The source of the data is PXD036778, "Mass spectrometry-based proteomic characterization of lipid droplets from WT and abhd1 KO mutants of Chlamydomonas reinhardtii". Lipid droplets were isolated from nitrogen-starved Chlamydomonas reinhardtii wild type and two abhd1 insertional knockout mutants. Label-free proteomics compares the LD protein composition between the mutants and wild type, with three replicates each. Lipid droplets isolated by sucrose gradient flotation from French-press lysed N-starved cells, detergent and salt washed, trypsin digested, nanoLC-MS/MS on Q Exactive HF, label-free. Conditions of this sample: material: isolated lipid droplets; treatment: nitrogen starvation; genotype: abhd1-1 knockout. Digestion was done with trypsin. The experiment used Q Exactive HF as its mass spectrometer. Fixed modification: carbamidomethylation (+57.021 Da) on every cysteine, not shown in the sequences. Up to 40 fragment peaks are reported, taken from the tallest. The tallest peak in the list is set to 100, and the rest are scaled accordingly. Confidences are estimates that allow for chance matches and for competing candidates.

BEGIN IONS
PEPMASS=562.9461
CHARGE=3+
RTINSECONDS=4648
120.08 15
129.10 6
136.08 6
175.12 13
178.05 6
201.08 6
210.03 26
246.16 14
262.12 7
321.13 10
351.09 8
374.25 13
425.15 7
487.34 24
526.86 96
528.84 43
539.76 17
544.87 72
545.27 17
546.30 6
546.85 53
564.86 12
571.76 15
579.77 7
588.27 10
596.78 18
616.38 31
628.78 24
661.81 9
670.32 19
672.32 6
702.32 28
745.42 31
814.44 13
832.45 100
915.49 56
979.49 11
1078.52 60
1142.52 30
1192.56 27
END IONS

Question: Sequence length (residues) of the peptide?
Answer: Its length is 14 residues.

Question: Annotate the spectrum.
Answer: y1 (175.12), y2 (246.16), y3 (374.25), y4 (487.34), y5 (616.38), y6 (745.42), y7 (832.45), y8 (979.49), y9 (1142.52), y9²⁺ (571.76), y10²⁺ (628.78), y11²⁺ (702.32), y7-H2O (814.44), y8-CH4SO (915.49), y9-CH4SO (1078.52), y9-CH4SO²⁺ (539.76), y10-CH4SO (1192.56), y10-CH4SO²⁺ (596.78), y11-CH4SO²⁺ (670.32), int. FNM[+31.9898] (425.15), F immonium (120.08)

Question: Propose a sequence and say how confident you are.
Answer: LGIFNM[+31.9898]M[+15.9949]SEELKAR
Confidence: high, 90%

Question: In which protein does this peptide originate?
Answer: Mitochondrial substrate carrier protein (CHLRE_16g672650v5, A0A2K3CVN0), residues 60 to 73.